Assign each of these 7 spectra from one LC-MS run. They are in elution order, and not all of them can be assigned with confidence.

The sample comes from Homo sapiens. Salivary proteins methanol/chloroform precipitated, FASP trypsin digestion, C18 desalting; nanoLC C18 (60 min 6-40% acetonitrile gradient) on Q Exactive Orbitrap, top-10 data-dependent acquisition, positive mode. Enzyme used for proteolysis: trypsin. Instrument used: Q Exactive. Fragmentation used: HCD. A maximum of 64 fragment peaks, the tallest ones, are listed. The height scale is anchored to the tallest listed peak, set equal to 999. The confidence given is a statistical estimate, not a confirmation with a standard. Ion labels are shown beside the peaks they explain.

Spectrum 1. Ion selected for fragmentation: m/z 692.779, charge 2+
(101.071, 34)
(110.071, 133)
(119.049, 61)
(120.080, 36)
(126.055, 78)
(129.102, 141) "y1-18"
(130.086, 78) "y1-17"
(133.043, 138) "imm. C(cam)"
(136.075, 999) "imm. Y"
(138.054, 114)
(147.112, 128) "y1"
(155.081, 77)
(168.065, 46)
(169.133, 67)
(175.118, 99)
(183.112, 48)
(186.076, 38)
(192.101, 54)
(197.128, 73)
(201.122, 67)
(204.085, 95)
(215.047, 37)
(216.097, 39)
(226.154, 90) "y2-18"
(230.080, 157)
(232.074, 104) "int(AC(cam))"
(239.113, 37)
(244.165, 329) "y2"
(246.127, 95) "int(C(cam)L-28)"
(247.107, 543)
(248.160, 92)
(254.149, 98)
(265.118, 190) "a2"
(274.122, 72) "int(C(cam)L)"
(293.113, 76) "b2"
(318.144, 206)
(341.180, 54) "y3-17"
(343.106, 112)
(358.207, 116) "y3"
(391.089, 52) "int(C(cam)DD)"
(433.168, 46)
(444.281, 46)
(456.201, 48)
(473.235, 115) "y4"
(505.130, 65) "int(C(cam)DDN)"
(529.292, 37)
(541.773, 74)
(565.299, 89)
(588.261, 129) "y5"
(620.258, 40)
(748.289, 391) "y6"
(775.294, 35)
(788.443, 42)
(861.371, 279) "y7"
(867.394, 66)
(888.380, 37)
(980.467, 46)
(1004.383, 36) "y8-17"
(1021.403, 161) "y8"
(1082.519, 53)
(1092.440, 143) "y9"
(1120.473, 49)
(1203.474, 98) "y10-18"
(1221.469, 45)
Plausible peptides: {"YT(fo)AC(cam)LC(cam)DDNPK": 0.85}
Molecular formula: C56H85N15O22S2 | Backbone bonds with an ion: 9 of 10

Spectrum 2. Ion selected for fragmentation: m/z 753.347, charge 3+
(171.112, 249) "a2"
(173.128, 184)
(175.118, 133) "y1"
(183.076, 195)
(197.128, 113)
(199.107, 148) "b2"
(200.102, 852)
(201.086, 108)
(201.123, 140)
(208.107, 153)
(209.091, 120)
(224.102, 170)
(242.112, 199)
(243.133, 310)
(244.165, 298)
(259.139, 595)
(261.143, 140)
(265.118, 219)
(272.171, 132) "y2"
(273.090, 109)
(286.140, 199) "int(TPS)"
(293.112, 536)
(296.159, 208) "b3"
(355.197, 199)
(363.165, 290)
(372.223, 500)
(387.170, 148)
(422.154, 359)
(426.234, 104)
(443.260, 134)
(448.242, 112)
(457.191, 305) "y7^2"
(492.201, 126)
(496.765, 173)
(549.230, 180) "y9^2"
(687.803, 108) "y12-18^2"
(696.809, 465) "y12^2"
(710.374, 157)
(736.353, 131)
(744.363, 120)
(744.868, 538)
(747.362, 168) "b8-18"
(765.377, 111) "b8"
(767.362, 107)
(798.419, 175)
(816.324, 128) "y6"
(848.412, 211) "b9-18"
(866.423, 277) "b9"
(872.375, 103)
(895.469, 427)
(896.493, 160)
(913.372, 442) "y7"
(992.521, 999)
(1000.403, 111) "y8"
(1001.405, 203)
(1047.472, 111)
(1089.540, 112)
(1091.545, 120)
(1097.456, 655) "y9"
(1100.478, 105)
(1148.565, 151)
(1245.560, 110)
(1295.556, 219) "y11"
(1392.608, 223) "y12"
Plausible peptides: {"TPPTPSPSTPPTPSPSC(cam)C(cam)HPR": 0.99}
Molecular formula: C95H148N28O32S2 | Backbone bonds with an ion: 11 of 20

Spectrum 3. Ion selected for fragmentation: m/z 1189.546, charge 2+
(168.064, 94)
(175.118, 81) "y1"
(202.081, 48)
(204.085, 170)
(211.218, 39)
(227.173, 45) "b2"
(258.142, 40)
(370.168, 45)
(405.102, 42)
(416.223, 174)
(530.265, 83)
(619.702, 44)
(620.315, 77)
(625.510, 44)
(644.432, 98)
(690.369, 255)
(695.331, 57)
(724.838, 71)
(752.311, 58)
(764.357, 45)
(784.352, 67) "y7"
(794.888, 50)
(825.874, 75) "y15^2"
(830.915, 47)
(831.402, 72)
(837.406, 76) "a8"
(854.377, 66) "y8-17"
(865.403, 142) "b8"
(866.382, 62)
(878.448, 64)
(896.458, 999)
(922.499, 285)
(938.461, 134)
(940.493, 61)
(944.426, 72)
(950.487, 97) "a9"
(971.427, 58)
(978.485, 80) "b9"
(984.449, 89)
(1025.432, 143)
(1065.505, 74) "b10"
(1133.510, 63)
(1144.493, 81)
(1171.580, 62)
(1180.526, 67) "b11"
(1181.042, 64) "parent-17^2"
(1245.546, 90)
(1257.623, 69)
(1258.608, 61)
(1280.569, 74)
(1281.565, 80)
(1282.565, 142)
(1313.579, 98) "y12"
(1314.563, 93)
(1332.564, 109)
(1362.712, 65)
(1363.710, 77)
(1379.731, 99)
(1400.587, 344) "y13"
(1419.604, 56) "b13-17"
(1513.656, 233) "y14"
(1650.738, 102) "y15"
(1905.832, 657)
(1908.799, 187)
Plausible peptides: {"LLEGEDAHLSS(fo)QQASGQSYSSR": 0.25, "LLEGEDAHLSSQQAS(fo)GQSYSSR": 0.10}

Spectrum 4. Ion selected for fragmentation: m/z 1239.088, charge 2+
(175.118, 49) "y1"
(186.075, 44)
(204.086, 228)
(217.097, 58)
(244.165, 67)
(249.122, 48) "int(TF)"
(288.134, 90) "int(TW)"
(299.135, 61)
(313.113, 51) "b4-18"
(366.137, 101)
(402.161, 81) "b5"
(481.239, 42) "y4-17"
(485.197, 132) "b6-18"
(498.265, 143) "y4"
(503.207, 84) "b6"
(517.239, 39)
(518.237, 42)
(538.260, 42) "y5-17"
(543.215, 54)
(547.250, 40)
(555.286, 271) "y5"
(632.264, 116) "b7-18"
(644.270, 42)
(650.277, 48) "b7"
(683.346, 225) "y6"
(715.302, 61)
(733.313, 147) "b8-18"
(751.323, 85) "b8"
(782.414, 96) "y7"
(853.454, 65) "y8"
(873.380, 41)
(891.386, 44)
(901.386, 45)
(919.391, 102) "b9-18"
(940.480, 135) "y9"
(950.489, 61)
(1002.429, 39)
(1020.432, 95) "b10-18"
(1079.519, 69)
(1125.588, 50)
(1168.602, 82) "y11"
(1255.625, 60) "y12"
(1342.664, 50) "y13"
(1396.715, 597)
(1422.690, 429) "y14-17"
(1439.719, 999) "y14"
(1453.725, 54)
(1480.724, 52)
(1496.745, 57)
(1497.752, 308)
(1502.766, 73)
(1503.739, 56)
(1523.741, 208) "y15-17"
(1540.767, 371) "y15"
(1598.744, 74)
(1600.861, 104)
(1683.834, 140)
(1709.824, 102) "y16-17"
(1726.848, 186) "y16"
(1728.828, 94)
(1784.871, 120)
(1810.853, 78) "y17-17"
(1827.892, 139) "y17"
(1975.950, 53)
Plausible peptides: {"DASGATFTWTPSSGK(carb)SAVQGPPER": 0.90}
Molecular formula: C106H161N31O38 | Backbone bonds with an ion: 16 of 23

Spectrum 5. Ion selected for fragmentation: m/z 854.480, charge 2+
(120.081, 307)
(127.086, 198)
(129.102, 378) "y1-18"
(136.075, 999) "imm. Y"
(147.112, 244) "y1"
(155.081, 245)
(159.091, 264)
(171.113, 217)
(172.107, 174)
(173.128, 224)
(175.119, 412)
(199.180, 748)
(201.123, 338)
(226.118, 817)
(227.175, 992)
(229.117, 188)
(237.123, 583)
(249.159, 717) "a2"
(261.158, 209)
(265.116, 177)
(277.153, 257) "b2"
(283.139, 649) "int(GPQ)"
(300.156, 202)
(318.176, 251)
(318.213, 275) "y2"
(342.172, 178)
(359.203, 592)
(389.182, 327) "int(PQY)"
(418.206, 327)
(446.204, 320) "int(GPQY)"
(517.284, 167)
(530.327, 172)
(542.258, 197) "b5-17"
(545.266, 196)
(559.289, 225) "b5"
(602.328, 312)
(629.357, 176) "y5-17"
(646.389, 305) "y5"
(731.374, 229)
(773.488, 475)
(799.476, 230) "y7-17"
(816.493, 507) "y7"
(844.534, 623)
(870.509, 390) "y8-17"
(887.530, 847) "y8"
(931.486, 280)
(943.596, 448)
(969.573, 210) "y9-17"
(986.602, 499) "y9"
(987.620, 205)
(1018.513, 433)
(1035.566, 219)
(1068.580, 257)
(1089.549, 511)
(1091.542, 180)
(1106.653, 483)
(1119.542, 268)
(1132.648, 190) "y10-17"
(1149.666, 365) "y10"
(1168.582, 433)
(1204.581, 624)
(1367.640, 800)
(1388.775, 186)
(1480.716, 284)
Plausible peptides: {"YLGPQYVAGITNLK(carb)K": 0.90}
Molecular formula: C79H126N20O22 | Backbone bonds with an ion: 8 of 14

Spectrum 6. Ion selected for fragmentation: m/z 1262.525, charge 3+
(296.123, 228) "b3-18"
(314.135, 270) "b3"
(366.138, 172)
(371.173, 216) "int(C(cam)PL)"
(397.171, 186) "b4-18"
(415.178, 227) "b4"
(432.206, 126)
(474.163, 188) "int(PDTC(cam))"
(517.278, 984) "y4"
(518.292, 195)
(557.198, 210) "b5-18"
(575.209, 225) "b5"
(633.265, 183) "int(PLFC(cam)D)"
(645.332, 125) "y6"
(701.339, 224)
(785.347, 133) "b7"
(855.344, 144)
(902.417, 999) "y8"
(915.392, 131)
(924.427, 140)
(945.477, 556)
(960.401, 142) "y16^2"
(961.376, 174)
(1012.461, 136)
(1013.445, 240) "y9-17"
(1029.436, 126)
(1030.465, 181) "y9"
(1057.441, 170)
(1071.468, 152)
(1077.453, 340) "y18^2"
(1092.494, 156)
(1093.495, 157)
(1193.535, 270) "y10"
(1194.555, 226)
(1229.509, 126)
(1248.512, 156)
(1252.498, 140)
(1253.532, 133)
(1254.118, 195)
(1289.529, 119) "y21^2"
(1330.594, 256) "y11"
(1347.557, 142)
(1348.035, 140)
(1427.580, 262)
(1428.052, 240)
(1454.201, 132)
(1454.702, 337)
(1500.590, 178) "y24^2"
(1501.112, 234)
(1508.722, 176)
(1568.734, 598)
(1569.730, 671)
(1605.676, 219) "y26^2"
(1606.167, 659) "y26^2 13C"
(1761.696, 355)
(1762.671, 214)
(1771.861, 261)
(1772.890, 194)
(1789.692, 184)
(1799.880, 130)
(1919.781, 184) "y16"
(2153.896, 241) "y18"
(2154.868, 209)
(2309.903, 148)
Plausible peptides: {"TPDTC(cam)PLFC(cam)DFYNPHGGC(cam)EWHYQPC(cam)GAPC(cam)LK at M+1": 0.90}
Molecular formula: C166H230N44O49S5 | Backbone bonds with an ion: 13 of 30

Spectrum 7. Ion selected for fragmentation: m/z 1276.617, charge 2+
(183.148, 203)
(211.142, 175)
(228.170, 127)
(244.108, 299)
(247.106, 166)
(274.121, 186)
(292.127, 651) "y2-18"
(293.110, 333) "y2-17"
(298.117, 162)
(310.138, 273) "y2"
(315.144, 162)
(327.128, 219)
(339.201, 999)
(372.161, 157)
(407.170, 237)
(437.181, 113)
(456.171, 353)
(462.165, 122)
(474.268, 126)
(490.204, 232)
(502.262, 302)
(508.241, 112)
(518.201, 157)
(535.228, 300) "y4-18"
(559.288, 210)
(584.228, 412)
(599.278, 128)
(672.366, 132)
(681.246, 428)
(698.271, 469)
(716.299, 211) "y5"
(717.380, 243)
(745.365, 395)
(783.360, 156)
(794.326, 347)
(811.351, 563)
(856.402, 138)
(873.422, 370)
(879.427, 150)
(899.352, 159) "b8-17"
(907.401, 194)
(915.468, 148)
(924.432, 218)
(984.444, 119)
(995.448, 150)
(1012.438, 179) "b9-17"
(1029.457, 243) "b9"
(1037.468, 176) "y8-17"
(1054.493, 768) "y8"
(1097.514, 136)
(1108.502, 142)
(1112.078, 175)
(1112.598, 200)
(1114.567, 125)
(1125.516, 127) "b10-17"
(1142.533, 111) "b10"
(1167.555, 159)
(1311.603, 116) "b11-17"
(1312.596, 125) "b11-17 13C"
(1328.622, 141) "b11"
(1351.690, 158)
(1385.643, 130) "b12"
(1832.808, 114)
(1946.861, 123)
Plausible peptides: {"FAPDNEQNILWGLPLQYGWQY": 0.90}
Molecular formula: C122H166N28O33 | Backbone bonds with an ion: 7 of 20